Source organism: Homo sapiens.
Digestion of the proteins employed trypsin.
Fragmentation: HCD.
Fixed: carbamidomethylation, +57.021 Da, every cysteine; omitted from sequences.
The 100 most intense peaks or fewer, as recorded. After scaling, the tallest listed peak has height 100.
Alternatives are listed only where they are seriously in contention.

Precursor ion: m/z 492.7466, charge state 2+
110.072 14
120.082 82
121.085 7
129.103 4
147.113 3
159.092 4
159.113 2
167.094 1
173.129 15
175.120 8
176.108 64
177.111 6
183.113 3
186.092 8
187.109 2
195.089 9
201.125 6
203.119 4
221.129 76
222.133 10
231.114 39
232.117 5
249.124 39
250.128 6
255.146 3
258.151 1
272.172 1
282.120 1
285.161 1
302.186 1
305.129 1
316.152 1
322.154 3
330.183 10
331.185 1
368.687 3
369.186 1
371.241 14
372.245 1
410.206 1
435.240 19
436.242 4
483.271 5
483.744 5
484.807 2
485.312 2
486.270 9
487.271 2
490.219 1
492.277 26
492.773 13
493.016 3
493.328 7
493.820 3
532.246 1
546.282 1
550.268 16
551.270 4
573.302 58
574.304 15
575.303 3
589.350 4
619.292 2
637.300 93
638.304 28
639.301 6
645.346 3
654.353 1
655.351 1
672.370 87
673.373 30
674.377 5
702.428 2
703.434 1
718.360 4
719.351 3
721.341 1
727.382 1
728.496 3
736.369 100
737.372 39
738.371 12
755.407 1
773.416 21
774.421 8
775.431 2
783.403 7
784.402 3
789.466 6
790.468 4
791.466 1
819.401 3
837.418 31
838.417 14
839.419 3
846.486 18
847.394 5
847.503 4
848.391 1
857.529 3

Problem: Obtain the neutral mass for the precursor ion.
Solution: Neutral mass = 2 × (m/z − 1.00728) = 983.479 Da.

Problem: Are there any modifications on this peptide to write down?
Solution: Reportable modification: yes; oxidation on M7.

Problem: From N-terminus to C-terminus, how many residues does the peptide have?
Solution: The peptide has 8 residues.

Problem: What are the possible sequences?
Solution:
* FTVSDLM[+15.9949]R - high

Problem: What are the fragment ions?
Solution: 120.082 imm(F), 121.085 imm(F) isotope, 159.113 internal VS-CO, 173.129 internal TV-CO, 175.120 y1, 183.113 internal TV-H2O, 187.109 internal VS, 201.125 internal TV, 221.129 a2, 222.133 a2 isotope, 231.114 b2-H2O, 232.117 b2-H2O isotope, 249.124 b2, 250.128 b2 isotope, 305.129 y2-NH3, 316.152 internal SDL, 322.154 y2, 330.183 b3-H2O, 331.185 b3-H2O isotope, 368.687 y6 2+, 369.186 y6 2+ isotope, 371.241 y3-CH4SO, 372.245 y3-CH4SO isotope, 410.206 y7-H2O 2+, 435.240 y3, 436.242 y3 isotope, 483.744 prec-H2O 2+, 486.270 y4-CH4SO, 487.271 y4-CH4SO isotope, 532.246 b5-H2O, 550.268 y4, 551.270 y4 isotope, 573.302 y5-CH4SO, 574.304 y5-CH4SO isotope, 575.303 y5-CH4SO 2nd isotope, 619.292 y5-H2O, 637.300 y5, 638.304 y5 isotope, 672.370 y6-CH4SO, 673.373 y6-CH4SO isotope, 674.377 y6-CH4SO 2nd isotope, 718.360 y6-H2O, 736.369 y6, 737.372 y6 isotope, 738.371 y6 2nd isotope, 773.416 y7-CH4SO, 774.421 y7-CH4SO isotope, 775.431 y7-CH4SO 2nd isotope, 819.401 y7-H2O, 837.418 y7, 838.417 y7 isotope, 839.419 y7 2nd isotope

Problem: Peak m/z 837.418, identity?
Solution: The peak at m/z 837.418 is y7: the last 7 residues (TVSDLMR), charge 1+.